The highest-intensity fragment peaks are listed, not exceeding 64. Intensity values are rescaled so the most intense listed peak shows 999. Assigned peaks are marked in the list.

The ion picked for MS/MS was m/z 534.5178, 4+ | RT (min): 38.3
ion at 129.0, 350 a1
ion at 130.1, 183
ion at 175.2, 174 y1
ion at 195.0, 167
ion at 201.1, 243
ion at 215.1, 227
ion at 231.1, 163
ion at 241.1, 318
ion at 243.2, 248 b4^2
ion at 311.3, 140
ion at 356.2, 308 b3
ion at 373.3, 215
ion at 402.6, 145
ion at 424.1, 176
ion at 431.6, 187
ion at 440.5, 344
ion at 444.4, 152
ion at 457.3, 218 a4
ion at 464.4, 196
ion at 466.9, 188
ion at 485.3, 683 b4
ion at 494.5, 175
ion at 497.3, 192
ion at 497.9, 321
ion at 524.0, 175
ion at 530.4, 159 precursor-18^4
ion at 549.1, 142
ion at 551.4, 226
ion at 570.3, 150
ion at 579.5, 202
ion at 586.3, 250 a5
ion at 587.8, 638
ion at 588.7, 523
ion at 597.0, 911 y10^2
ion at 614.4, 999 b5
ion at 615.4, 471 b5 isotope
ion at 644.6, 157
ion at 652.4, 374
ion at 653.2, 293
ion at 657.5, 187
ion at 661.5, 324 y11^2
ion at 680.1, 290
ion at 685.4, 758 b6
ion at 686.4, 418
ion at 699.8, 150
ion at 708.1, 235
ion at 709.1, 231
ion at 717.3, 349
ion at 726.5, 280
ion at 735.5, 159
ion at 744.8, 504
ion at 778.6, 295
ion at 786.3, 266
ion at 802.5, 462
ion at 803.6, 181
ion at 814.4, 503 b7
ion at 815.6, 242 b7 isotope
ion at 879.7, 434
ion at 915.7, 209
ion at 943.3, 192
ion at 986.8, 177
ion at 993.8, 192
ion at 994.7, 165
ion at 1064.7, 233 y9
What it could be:
* RQAEEAEEQSNVNLSKFR (prob. 99%)
Mods: none
Theoretical neutral mass: 2134.0403 Da
Precursor error: +0.8 ppm
Matched intensity: 36%
Cleavages seen: 8 of 17
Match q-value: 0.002
Measured neutral mass: 2134.042 Da
Residues the ladder does not order: R1-A3, S10-F17

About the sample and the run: The sample derives from Homo sapiens. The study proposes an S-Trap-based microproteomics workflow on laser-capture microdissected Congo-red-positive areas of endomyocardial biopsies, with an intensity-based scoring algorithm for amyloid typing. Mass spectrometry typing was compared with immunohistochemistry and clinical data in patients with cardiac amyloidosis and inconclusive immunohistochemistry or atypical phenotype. Conditions of this sample: material: endomyocardial biopsy, amyloid-rich microdissected area; clinical group: cardiac amyloidosis; extract: S-Trap tryptic digest. Digestion protease: trypsin. The measurements used Orbitrap Fusion as the mass spectrometer and HCD for fragmentation. Fragments were measured at unit resolution, so match them within 0.5 m/z.